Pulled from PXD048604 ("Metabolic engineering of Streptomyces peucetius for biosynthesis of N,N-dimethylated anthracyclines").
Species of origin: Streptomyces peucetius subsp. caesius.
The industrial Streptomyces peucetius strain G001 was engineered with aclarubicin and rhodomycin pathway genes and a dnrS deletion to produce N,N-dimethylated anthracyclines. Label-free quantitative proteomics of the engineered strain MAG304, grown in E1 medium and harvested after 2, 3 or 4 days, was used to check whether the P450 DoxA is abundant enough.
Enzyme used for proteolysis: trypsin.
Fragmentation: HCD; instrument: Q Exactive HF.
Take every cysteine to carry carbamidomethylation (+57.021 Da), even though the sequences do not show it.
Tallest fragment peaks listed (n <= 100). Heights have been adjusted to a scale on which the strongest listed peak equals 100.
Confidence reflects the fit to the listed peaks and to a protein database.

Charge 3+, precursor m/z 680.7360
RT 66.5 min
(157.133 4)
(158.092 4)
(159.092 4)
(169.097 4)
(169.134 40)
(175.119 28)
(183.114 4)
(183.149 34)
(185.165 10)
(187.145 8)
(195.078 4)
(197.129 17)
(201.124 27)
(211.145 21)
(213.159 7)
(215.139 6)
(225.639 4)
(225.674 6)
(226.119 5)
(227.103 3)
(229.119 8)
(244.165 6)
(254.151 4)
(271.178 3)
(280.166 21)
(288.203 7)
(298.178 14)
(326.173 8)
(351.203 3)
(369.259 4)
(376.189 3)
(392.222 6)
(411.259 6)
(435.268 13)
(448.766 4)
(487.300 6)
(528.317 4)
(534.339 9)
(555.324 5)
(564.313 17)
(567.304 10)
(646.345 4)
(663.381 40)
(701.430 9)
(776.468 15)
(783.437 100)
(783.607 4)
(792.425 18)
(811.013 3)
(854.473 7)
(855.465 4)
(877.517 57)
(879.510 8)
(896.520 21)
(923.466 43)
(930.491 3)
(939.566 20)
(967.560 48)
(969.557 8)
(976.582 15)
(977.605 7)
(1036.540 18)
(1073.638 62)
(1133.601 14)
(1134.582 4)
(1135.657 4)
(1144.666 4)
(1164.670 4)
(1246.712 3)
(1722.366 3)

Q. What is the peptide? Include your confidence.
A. LVRGELDIAPVTLVEFLR [secure, 99%]

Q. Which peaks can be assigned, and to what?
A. y1 = 175.119, y2 = 288.203, y3 = 435.268, y4 = 564.313, y5 = 663.381, y6 = 776.468, y7 = 877.517, y8 = 976.582, y9 = 1073.638, y10 = 1144.666, b2 = 213.159, b3 = 369.259, b5 = 555.324, b7 = 783.437, b7++ = 392.222, b8 = 896.520, b8++ = 448.766, b9 = 967.560, y1-NH3 = 158.092, y2-NH3 = 271.178, y9-H2O++ = 528.317, b12-H2O = 1246.712, a2 = 185.165, a9 = 939.566, internal AP = 169.097, internal PV-CO = 169.134, internal VT-H2O = 183.114, internal TL-CO = 187.145, internal PV = 197.129, internal VT = 201.124, internal TL = 215.139, internal LD = 229.119, internal PVT-H2O = 280.166, internal PVT = 298.178, internal VEF = 376.189, internal PVTL = 411.259